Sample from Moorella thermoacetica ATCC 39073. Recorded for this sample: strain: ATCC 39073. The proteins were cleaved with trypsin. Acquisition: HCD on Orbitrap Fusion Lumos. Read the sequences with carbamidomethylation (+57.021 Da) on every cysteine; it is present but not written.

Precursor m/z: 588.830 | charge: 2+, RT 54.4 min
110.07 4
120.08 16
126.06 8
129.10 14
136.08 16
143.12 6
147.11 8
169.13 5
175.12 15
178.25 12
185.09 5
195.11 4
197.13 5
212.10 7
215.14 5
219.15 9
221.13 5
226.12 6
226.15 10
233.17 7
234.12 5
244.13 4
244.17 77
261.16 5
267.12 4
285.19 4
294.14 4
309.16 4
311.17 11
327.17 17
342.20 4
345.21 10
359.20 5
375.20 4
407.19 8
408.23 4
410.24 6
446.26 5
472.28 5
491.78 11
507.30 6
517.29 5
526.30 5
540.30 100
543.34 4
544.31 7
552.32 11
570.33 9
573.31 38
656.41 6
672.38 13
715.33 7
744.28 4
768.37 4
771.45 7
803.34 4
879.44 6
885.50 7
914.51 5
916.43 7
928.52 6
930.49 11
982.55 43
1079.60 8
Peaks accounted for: {"immonium F": 120.08, "y1": 175.12, "b2": 195.11, "int. PPN": 309.16, "int. PNV": 311.17, "int. PNVV": 410.24, "y9 2+": 491.78, "int. PPNVV": 507.30, "y10 2+": 540.30, "y5": 573.31, "y6": 672.38, "y7": 771.45, "y8": 885.50, "y9": 982.55, "y10": 1079.60}
Call: PPPNVVPFPGR
Posterior probability: 0.99
Mods: none; Molecular formula: C56H85N15O13; Matched intensity: 42%; Bonds covered: 7 of 10; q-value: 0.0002; Precursor neutral mass: 1175.645 Da; Peptide ends: one end was not made by the enzyme; Residues whose order the peaks leave open: P7-G10